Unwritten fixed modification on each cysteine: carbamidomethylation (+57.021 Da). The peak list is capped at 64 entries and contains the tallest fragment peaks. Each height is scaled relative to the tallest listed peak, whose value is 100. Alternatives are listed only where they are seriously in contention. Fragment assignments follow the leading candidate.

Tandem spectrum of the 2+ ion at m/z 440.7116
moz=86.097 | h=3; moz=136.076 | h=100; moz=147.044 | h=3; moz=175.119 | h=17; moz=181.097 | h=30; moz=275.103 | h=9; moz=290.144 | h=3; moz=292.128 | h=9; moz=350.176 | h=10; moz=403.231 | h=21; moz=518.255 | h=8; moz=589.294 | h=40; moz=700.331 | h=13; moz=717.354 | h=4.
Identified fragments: 86.097 (immonium L/I), 136.076 (immonium Y), 175.119 (y1+), 275.103 (b2-NH3+), 290.144 (y2+), 292.128 (b2+), 350.176 (y6-H2O++), 403.231 (y3+), 518.255 (y4+), 589.294 (y5+), 700.331 (y6-NH3+), 717.354 (y6+)
What it could be: {"YQADIDR": "high"}
Modified residues: none | Precursor mass error: +0.0 ppm | Share of listed intensity explained: 88% | Cleavages seen: 6 of 6 | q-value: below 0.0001

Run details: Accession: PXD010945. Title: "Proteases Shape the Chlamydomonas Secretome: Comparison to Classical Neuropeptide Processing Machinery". This one is from Chlamydomonas reinhardtii. Experimental condition: material: soluble secretome of mating gametes; extract: SDS-PAGE gel slice, tryptic digest. Enzyme: trypsin. Mass spectrometer used: Orbitrap Fusion.